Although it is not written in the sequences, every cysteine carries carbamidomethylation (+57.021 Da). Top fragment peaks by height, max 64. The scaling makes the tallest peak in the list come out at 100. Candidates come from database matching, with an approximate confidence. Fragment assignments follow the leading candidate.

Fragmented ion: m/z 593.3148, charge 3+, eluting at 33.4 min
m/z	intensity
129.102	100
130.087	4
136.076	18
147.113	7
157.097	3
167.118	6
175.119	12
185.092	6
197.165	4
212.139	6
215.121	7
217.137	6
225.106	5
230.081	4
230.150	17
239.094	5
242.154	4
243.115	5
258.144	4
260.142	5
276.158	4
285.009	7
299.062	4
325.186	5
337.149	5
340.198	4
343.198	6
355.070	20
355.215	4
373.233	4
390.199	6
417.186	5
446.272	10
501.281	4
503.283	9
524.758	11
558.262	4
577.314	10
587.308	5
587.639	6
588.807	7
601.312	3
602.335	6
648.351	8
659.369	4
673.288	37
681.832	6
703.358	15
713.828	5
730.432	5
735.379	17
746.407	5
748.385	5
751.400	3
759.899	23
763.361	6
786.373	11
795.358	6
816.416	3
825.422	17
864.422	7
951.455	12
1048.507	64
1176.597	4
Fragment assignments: 175.119 (y1), 446.272 (y4), 577.314 (y5), 648.351 (y6), 735.379 (y7), 864.422 (y8), 951.455 (y9), 1048.507 (y10), 524.758 (y10++), 1176.597 (y11), 588.807 (y11++), 703.358 (y14++), 759.899 (y15++), 825.422 (y16++), 260.142 (b2), 373.233 (b3), 501.281 (b5), 602.335 (b6), 730.432 (b7), 601.312 (b12++), 816.416 (y16-H2O++), 243.115 (b2-NH3), 355.215 (b3-H2O), 587.308 (precursor-H2O+++), 587.639 (precursor-NH3+++), 157.097 (int. PS-CO), 185.092 (int. PS), 212.139 (int. TK-H2O), 230.150 (int. TK), 343.198 (int. LGAT)
Candidate sequences:
1. KMLGATKPSESAMGTIR | firm
Error: -0.0 ppm
Bonds covered: 13 of 16
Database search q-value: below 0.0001
Taxon: Ectocarpus siliculosus
Precursor neutral mass: 1776.923 Da

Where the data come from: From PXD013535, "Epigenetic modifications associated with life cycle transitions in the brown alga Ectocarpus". The sample under study is from Ectocarpus siliculosus. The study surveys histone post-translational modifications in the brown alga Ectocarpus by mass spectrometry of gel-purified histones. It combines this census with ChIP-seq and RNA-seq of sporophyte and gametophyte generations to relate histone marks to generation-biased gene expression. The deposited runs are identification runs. Recorded for this sample: strain: Ec32; material: histones from isolated nuclei; extract: acid-extracted histones, SDS-PAGE gel band, protease digest. For digestion, trypsin was used. Measured on Q Exactive HF-X (HCD).